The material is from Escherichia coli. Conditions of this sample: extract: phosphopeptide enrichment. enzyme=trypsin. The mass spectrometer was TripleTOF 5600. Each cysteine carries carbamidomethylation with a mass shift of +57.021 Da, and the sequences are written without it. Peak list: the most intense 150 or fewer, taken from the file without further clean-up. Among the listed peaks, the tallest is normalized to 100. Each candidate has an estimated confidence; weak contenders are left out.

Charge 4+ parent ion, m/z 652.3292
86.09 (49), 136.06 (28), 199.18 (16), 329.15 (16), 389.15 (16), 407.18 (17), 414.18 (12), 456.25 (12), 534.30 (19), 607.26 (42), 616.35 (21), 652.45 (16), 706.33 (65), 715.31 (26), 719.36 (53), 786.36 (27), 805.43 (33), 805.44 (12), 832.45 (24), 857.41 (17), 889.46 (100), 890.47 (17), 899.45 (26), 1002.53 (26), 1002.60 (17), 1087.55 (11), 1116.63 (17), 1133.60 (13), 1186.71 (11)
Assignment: FMQEAVPEGTGAMAAIIGLDDASIAK (prob. 90%)
Theoretical neutral mass: 2605.2768 Da; Backbone bonds with an ion: 7 of 25; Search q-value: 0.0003; From protein: Malonyl CoA-acyl carrier protein transacylase (fabD, P0AAI9); Taxon: Escherichia coli; Neutral mass: 2605.288 Da; Order not fixed by the main ion series: F1-Q3, E4-A5, P7-I16, D20-K26
Peak labels: 889.46 -> y9, 706.33 -> b6, 719.36 -> y7, 607.26 -> b5, 786.36 -> b7-NH3, 1002.53 -> y10, 832.45 -> y8, 407.18 -> b3, 890.47 -> y9 13C, 389.15 -> int. MQE